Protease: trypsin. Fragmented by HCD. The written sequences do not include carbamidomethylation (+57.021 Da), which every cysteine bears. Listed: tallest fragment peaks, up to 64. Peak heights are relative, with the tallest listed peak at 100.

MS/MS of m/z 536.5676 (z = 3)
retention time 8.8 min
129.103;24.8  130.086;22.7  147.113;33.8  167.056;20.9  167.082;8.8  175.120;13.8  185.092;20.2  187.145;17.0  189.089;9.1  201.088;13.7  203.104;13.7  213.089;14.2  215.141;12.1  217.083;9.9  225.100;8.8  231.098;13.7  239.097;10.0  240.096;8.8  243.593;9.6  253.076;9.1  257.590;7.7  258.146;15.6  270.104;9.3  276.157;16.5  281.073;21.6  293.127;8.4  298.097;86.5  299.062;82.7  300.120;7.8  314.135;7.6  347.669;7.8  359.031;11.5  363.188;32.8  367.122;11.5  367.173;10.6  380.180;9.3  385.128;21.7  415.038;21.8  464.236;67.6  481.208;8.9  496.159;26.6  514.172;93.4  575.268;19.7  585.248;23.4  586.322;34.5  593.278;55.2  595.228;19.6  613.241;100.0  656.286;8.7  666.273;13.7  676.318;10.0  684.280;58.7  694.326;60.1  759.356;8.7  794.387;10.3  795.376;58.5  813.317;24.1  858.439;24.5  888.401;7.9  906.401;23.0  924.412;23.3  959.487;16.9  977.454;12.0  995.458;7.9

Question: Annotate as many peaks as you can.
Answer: y1 at 147.113, y2 at 276.157, y3 at 363.188, y4 at 464.236, y5 at 593.278, y6 at 694.326, y6 2+ at 347.669, y7 at 795.376, y8 at 924.412, y9 at 995.458, b2 at 298.097, b3 at 385.128, b4 at 514.172, b4 2+ at 257.590, b5 at 613.241, b6 at 684.280, b7 at 813.317, y1-H2O at 129.103, y1-NH3 at 130.086, y2-H2O at 258.146, y5-H2O at 575.268, y6-H2O at 676.318, y8-H2O at 906.401, b3-H2O at 367.122, b4-H2O at 496.159, b5-H2O at 595.228, b6-H2O at 666.273, a2 at 270.104, a5 at 585.248, a6 at 656.286, int. TT-H2O at 185.092, int. TS at 189.089, int. AE at 201.088, int. TT at 203.104, int. ET-H2O at 213.089, int. SE at 217.083, int. HS at 225.100, int. ET at 231.098

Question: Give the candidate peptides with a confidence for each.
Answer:
1. CHSEVAETTETSEK (secure, 99%)

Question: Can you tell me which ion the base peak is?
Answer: The ion observed at m/z 613.241 is b5. It represents the first 5 residues (CHSEV), charge 1+.

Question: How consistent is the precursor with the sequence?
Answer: The error is +1.8 ppm, given a calculated m/z of 536.5666.

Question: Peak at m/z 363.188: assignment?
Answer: At m/z 363.188 the ion is y3, which denotes the last 3 residues (SEK), charge 1+.

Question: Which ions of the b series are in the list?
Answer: b2, b3, b4, b5, b6 and b7.